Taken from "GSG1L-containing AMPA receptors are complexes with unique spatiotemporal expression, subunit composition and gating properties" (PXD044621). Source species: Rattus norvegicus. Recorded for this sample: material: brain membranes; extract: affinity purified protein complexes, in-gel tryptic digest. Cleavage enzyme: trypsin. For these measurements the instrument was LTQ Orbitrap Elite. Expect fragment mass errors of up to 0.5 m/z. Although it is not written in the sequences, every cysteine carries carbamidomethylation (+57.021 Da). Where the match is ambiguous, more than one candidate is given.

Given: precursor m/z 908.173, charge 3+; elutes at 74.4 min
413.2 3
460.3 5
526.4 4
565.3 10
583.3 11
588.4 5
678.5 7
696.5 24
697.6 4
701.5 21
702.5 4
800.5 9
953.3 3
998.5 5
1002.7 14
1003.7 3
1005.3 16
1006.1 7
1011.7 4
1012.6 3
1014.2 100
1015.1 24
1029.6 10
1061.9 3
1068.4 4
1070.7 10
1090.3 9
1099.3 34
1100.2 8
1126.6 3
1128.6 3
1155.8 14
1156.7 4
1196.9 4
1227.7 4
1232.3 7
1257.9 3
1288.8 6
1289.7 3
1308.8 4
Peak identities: {"460.3": "y4", "588.4": "y5 +Q", "701.5": "y6 +L", "800.5": "y7 +V", "1029.6": "y9 +QT", "1128.6": "y10 +V", "1014.2": "y18^2+", "1070.7": "y19^2+ +I", "1099.3": "y20^2+ +G", "1155.8": "y21^2+ +I", "413.2": "b4", "526.4": "b5 +I", "583.3": "b6 +G", "696.5": "b7 +I", "1232.3": "b23^2+", "1288.8": "b24^2+ +L", "1005.3": "y18-H2O^2+", "1090.3": "y20-H2O^2+", "678.5": "b7-H2O", "1002.7": "b19-H2O^2+", "565.3": "b6-H2O or y10^2+", "697.6": "b7 isotope", "702.5": "y6 isotope"}
Likeliest peptide: SLLVIGIPVNCGELEVQTVLQEALK
Certainty: 99%
PTMs: only the fixed ones
Chemical formula: C121H208N30O38S
Calculated monoisotopic mass: 2721.4987 Da
Bonds covered: 12 of 24
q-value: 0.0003
Organism: Rattus norvegicus